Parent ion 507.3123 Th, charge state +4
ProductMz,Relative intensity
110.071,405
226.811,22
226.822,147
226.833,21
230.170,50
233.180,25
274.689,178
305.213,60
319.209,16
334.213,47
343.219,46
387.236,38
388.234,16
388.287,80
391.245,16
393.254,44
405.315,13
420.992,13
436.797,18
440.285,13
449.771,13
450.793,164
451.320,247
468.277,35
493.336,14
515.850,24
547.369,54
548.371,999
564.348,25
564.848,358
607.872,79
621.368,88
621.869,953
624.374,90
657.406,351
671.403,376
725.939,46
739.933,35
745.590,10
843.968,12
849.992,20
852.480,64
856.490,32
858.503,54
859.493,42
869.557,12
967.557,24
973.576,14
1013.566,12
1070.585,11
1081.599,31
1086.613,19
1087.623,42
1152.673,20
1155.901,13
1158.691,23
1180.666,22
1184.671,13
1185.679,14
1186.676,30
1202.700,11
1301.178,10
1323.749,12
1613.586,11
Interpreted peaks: 110.07 (imm(H)); 274.69 (y2^2); 305.21 (tag ion); 343.22 (y3^2); 440.29 (a1); 449.77 (y5^2); 450.79 (b2^2); 451.32 (y1); 468.28 (b1); 548.37 (y2); 564.85 (b4^2); 621.87 (b5^2); 671.40 (b6^2); 739.93 (b7^2); 1013.57 (y6)
Sequence: [TMTpro]-YK[TMTpro]LDNVHPK[TMTpro], 0.99
PTMs: a TMTpro tag on the N-terminus, a TMTpro tag on K2 and a TMTpro tag on K9
Theoretical neutral mass: 2025.2193 Da
Share of listed intensity explained: 67%
Cleavages seen: 8 of 8
Source protein: Putative transcriptional regulator (Bd3465, Q6MHS5)
Protein positions: 48-56
Species: Bdellovibrio bacteriovorus
Precursor neutral mass: 2025.220 Da
Order taken from the database: none

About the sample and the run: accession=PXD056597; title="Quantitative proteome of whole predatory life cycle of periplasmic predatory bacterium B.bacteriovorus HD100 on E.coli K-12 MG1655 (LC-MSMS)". The sample comes from Bdellovibrio bacteriovorus HD100. Experimental condition: strain: HD100 and K-12 MG1655; material: cell pellet; genotype: wild type; medium: Ca/HEPES buffer. Digestion protease: trypsin. These spectra were measured on Orbitrap Fusion Lumos.